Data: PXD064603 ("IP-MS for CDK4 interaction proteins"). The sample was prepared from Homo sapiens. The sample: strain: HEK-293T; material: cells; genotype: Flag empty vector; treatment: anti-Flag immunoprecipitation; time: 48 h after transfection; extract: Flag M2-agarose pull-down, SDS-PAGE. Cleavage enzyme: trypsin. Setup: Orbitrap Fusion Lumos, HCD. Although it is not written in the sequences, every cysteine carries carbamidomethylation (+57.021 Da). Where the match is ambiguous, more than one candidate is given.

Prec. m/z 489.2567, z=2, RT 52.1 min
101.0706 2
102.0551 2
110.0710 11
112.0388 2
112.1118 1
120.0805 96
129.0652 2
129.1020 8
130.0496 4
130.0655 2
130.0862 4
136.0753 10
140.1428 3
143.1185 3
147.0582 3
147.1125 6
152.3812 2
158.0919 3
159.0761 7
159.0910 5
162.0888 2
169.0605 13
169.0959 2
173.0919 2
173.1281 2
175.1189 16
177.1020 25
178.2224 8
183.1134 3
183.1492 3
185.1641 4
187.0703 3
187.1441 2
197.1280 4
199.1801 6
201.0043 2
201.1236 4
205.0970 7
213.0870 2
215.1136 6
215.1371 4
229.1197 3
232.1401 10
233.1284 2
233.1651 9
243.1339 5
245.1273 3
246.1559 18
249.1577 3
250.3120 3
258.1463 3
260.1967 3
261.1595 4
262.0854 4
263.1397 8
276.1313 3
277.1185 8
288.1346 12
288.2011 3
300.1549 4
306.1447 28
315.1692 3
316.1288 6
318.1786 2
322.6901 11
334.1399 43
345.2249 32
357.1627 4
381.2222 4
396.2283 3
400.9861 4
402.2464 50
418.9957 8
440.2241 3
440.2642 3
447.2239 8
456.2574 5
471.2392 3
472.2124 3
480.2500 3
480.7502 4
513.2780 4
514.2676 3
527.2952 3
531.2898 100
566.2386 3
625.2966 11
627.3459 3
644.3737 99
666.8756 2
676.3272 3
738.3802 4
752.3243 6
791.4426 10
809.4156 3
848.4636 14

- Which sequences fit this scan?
  SM[+15.9949]VLEGGIR
Estimated probability: 99%

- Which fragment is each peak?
  - 175.1189: y1
- 288.2011: y2
- 345.2249: y3
- 402.2464: y4
- 531.2898: y5
- 644.3737: y6
- 322.6901: y6^2
- 334.1399: b3
- 447.2239: b4
- 158.0919: y1-NH3
- 513.2780: y5-H2O
- 514.2676: y5-NH3
- 627.3459: y6-NH3
- 316.1288: b3-H2O
- 306.1447: a3
- 480.2500: precursor-H2O^2
- 480.7502: precursor-NH3^2
- 159.0761: internal-EG-CO
- 169.0605: internal-EG-H2O
- 187.0703: internal-EG
- 215.1371: internal-LE-CO
- 243.1339: internal-LE
- 300.1549: internal-LEG
- 102.0551: immonium E

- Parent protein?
  Mitochondrial adenyl nucleotide antiporter SLC25A23 (SLC25A23, Q9BV35), residues 231 to 239.

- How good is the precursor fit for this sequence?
  m/z (calc) = 489.2579; error = -2.4 ppm.

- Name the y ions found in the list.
  y1, y2, y3, y4, y5 and y6.